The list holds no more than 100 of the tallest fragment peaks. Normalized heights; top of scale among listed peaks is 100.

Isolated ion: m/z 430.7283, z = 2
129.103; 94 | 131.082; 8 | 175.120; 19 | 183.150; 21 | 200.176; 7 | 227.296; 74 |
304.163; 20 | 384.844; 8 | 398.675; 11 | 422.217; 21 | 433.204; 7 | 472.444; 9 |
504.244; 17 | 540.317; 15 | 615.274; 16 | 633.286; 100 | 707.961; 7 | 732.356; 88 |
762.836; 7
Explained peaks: 633.286 y5; 732.356 y6; 422.217 parent-NH3++; 304.163 y2; 175.120 y1; 504.244 y4; 615.274 y5-H2O; 433.204 y3; 200.176 a2
First choice: KVEAEER
Confidence: 99%
Other contenders: none
Molecular formula: C35H61N11O14; Theoretical neutral mass: 859.4399 Da; Precursor mass error: +2.4 ppm; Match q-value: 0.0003

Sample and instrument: Sample organism: Arabidopsis thaliana. Proteolytic enzyme: trypsin. Mass spectrometer Orbitrap Exploris 480, fragmentation HCD.